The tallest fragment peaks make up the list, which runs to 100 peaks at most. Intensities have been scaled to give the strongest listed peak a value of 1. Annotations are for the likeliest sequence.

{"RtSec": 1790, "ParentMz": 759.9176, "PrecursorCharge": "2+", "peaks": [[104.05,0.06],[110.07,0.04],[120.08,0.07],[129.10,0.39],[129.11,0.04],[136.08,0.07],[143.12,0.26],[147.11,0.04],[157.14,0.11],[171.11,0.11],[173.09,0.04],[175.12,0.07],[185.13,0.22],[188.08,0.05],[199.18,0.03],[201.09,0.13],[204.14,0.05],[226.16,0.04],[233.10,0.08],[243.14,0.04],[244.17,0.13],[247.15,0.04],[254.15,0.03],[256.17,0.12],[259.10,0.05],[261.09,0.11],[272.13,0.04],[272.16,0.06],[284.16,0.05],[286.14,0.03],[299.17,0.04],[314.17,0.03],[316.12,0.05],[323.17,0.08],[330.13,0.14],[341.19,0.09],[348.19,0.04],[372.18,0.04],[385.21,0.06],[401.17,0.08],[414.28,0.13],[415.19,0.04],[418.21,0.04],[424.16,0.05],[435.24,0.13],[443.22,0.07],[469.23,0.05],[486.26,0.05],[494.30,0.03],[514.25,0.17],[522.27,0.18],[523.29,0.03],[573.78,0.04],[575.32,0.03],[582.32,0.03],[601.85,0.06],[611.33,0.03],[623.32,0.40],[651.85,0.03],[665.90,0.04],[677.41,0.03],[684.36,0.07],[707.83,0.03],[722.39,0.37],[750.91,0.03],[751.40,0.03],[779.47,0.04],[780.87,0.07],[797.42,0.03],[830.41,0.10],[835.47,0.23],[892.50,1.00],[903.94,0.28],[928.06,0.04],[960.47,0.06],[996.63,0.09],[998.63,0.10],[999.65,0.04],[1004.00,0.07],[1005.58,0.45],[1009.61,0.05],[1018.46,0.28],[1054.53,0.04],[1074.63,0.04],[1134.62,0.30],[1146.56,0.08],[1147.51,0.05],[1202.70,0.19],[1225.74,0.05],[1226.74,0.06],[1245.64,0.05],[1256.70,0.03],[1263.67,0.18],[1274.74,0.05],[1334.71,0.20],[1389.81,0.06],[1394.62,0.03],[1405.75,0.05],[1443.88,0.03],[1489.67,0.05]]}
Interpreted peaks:
mz,ion
175.12,y_1 +R
435.24,y_3 +PY
522.27,y_4 +S
623.32,y_5 +T
722.39,y_6 +V
835.47,y_7 +L
892.50,y_8 +G
1005.58,y_9 +L
1134.62,y_10 +E
1263.67,y_11 +E
1334.71,y_12 +A
1405.75,y_13 +A
185.13,b_2 +LA
256.17,b_3 +A
385.21,b_4 +E
514.25,b_5 +E
684.36,b_7 +LG
418.21,y_3-NH3
494.30,y_9-H2O 2+
1245.64,y_11-H2O
157.14,a_2
486.26,a_5
750.91,parent-H2O 2+
751.40,parent-NH3 2+
143.12,int LG-CO
171.11,int LG
173.09,int AE-CO
201.09,int AE
243.14,int EL
259.10,int EE
272.13,int AAE
330.13,int AEE
372.18,int EEL
401.17,int AAEE
443.22,int AEEL
129.11,R immonium
136.08,Y immonium
Best candidate: LAAEELGLVTSPYR - confident, 99%
Explained intensity: 57%
Bonds covered: 12 of 13
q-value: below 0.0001
Likely also present: MEYANILLKPVISEKATMVK, 3+, precursor 760.09. Ions: y_1 147.11, b_2 261.09, b_3 424.16, y_6 677.41, y_11 1202.70, y_13 1443.88

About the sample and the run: Sample details: material: cells; genotype: wild type; treatment: electron donor: ethanol; dose: 20 mM; medium: sulfate basal medium with cobalt and vitamin B12; time: mid-exponential phase. The protein sample was treated with trypsin for digestion. The peptide ions were fragmented by HCD; the mass spectrometer was Orbitrap Exploris 480.